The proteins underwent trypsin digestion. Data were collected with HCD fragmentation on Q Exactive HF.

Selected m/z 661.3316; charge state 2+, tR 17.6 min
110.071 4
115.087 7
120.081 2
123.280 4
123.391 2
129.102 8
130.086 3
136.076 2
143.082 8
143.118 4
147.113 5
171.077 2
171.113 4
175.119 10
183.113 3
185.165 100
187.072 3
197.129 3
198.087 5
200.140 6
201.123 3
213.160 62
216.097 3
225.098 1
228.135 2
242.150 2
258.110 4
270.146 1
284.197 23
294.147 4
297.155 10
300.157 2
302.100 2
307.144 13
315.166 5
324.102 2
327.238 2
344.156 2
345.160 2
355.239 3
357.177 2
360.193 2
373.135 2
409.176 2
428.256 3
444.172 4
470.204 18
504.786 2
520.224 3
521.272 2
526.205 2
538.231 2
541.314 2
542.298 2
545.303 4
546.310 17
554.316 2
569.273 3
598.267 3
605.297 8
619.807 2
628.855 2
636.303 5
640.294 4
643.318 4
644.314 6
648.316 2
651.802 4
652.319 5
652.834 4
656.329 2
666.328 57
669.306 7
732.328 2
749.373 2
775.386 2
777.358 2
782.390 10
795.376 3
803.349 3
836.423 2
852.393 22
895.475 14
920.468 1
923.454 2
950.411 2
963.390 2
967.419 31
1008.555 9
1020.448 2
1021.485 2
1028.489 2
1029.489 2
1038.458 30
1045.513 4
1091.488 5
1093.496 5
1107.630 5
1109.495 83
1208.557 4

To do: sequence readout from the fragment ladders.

Precursor m/z = 661.3316, charge = 2+, neutral mass = 1320.649 Da.

The y ions, taken from the C-terminus, build up from water plus a proton (19.018):
y1 147.113: +128.095 = K
y2 307.144: +160.031 = C(+57.02)
y3 470.204: +163.060 = Y
y4 569.273: +99.069 = V
y5 666.328: +97.055 = P
y6 795.376: +129.048 = E
y7 852.393: +57.017 = G
y8 967.419: +115.026 = D
y9 1038.458: +71.039 = A
y10 1109.495: +71.037 = A
y11 1208.557: +99.062 = V
From: last y ion; to: whole peptide (MH+); difference: 113.10 = L/I

b series, read from the N-terminus, beginning at a proton (1.007):
b2 213.160: +212.153 = a gap, perhaps L/I + V
b3 284.197: +71.037 = A
b4 355.239: +71.042 = A
b ion 656.329: +301.090 = a gap, perhaps D + W

LVAADGEPVYC(+57.02)K matches; calculated mass 1320.638 Da. These steps cannot tell L from I.

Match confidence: probable, 90%
Explained peaks: y1 = 147.113, y2 = 307.144, y3 = 470.204, y4 = 569.273, y5 = 666.328, y6 = 795.376, y7 = 852.393, y8 = 967.419, y9 = 1038.458, y10 = 1109.495, y11 = 1208.557, b2 = 213.160, b3 = 284.197, b4 = 355.239, b7 = 656.329, y1-H2O = 129.102, y1-NH3 = 130.086, y6-H2O = 777.358, y9-H2O = 1020.448, y10-H2O = 1091.488, a2 = 185.165, a4 = 327.238, parent-H2O++ = 652.319, internal-AA-CO = 115.087, internal-AA = 143.082, internal-VA-CO = 143.118, internal-VA = 171.113, internal-AD = 187.072, internal-PV = 197.129, internal-VAA = 242.150, internal-AAD = 258.110, internal-DGE = 302.100, internal-YC(+57.02) = 324.102, internal-VAAD = 357.177, internal-PVY = 360.193, internal-ADGE = 373.135, internal-PVYC(+57.02) = 520.224, immonium Y = 136.076